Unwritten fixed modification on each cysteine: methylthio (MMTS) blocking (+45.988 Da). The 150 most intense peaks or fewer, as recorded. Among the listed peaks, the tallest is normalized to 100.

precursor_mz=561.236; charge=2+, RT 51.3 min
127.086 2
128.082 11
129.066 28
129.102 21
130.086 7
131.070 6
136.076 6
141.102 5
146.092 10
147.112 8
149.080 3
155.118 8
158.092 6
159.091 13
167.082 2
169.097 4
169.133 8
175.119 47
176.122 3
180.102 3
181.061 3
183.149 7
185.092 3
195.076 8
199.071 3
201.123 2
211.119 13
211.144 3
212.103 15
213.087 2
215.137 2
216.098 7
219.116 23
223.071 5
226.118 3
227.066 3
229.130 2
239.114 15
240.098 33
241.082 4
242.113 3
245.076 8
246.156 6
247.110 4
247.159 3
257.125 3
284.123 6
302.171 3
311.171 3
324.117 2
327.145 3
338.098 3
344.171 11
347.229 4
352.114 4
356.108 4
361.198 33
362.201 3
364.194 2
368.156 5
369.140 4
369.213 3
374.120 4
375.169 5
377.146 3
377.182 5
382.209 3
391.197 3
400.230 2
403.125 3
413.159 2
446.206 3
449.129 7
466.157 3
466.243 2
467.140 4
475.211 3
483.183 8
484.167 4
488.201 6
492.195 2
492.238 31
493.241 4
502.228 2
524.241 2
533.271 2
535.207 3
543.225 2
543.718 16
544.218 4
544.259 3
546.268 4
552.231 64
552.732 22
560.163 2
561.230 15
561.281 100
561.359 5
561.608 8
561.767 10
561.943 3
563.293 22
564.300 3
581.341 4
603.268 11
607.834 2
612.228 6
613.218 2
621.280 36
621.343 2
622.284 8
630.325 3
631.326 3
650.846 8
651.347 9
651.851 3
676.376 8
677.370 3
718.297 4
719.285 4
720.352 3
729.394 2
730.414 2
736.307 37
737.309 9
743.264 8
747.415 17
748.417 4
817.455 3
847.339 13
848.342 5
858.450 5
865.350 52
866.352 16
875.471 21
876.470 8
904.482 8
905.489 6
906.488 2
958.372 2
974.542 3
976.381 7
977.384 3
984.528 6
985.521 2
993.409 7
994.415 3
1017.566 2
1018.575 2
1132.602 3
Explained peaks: 175.119 is y1 +R, 361.198 is y2 +W, 492.238 is y3 +M, 621.280 is y4 +E, 736.307 is y5 +D, 865.350 is y6 +E, 993.409 is y7 +Q, 257.125 is b2 +QQ, 158.092 is y1-NH3, 344.171 is y2-NH3, 475.211 is y3-NH3, 603.268 is y4-H2O, 718.297 is y5-H2O, 719.285 is y5-NH3, 847.339 is y6-H2O, 976.381 is y7-NH3, 488.201 is y7-H2O^2, 239.114 is b2-H2O, 240.098 is b2-NH3, 368.156 is b3-H2O, 369.140 is b3-NH3, 483.183 is b4-H2O, 484.167 is b4-NH3, 612.228 is b5-H2O, 743.264 is b6-H2O, 229.130 is a2, 552.231 is prec-H2O^2, 227.066 is internal ED-H2O, 245.076 is internal ED, 356.108 is internal EDE-H2O, 374.120 is internal EDE, 159.091 is immonium W, 176.122 is y1 isotope, 362.201 is y2 isotope, 493.241 is y3 isotope, 552.732 is prec-H2O^2 isotope, 622.284 is y4 isotope, 737.309 is y5 isotope, 848.342 is y6-H2O isotope, 866.352 is y6 isotope, 977.384 is y7-NH3 isotope, 994.415 is y7 isotope
Match: QQEDEMWR 0.99
Elemental formula: C46H68N14O17S
Calculated monoisotopic mass: 1120.4608 Da
From protein: LysM domain-containing protein (AXG93_4448s1050, A0A176VD03)
Protein positions: 1045-1052
Measured neutral mass: 1120.457 Da

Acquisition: Organism: Marchantia polymorpha. Protein cleavage by trypsin. Tandem mass spectra were obtained on Orbitrap Exploris 480 by means of HCD fragmentation.